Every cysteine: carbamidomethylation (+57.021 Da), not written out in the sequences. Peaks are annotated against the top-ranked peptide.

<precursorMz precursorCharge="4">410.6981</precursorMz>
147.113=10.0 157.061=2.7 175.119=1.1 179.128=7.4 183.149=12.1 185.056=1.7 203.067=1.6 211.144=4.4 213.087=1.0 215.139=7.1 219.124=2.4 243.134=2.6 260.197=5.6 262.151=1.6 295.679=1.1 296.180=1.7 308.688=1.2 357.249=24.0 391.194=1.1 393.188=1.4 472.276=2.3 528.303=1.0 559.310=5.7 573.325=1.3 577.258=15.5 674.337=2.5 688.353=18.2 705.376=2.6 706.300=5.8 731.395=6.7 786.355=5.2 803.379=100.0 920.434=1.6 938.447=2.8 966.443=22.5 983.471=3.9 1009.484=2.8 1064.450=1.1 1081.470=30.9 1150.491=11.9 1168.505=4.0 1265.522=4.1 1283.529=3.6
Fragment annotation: 147.113 is y1, 179.128 is y3^2+, 183.149 is int PI-CO, 185.056 is int DS-H2O, 203.067 is int DS, 211.144 is int PI, 213.087 is int DP, 260.197 is y2, 296.180 is b2-NH3, 357.249 is y3, 393.188 is b6-H2O^2+, 472.276 is y4, 559.310 is y5, 573.325 is b4, 674.337 is y6, 688.353 is b5, 786.355 is b6-NH3, 803.379 is b6, 938.447 is a7, 966.443 is b7, 1064.450 is b8-NH3, 1081.470 is b8, 1150.491 is b9-H2O, 1168.505 is b9, 1265.522 is b10-H2O, 1283.529 is b10
First choice: RRPYDDYDSDPIK
Confidence: secure, 99%
Mods: none; Molecular formula: C71H106N20O25; Error: -0.3 ppm; Intensity explained: 83%; Cleavages seen: 9 of 12; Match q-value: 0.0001; From protein: C3H1-type domain-containing protein (CELE_Y53G8AR.9, Q9N3F7); Residues: 224-236; Protein's organism: Caenorhabditis elegans; Neutral mass: 1638.763 Da; Order not shown by the fragments: R1-Y4

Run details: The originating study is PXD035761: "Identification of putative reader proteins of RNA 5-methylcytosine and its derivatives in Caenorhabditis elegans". The sample derives from Caenorhabditis elegans. The sample: material: whole worm lysate, RNA bait pulldown; time: gravid adult; medium: NGM plates with E. coli HB101. The sample was digested using trypsin. Recorded on Q Exactive. The software merged each recognised isotope cluster into one peak at charge 1.